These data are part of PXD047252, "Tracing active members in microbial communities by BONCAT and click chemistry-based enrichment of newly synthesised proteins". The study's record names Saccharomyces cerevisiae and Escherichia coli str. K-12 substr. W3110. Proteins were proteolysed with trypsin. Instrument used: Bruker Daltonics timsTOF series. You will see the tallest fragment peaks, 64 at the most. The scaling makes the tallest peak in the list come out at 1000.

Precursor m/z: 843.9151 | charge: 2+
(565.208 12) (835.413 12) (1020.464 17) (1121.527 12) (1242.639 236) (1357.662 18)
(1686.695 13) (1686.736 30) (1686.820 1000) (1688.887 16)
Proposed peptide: LTDDPRWLPAMSER
Confidence: tentative
Precursor neutral mass: 1685.816 Da
Fragment ions: {"prec-NH3^2+": 835.413, "y10": 1242.639, "y11": 1357.662, "prec": 1686.820}